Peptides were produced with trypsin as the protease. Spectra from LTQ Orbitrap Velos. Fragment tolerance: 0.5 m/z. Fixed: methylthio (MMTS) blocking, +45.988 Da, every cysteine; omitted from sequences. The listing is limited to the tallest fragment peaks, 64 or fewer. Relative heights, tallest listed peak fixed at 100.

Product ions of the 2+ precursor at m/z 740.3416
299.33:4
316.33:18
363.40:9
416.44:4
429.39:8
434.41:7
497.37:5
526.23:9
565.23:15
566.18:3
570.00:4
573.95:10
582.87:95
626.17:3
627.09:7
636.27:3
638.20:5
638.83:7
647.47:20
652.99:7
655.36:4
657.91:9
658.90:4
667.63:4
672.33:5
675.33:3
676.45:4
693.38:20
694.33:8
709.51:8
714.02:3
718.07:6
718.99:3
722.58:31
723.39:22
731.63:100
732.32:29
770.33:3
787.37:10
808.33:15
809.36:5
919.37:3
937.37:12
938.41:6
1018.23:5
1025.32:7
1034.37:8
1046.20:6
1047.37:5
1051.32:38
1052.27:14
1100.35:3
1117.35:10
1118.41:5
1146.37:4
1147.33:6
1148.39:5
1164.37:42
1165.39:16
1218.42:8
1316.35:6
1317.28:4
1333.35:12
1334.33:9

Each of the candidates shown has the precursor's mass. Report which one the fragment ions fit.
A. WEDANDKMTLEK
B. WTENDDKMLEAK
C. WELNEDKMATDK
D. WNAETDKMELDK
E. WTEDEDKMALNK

The answer is C.

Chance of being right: 0.99
Identified fragments:
363.40  y3
565.23  y5
693.38  y6
808.33  y7
937.37  y8
1051.32  y9
1164.37  y10
582.87  y10 2+
647.47  y11 2+
316.33  b2
672.33  b5
787.37  b6
1117.35  b9
1218.42  b10
1333.35  b11
675.33  y6-H2O
919.37  y8-H2O
1034.37  y9-NH3
1146.37  y10-H2O
573.95  y10-H2O 2+
655.36  b5-NH3
770.33  b6-NH3
1100.35  b9-NH3
1316.35  b11-NH3
526.23  b4-NH3 or y9 2+
731.63  precursor-H2O 2+
732.32  precursor-NH3 2+
566.18  y5 isotope
694.33  y6 isotope
809.36  y7 isotope
938.41  y8 isotope
1052.27  y9 isotope
1118.41  b9 isotope
1165.39  y10 isotope
1317.28  b11-NH3 isotope
1334.33  b11 isotope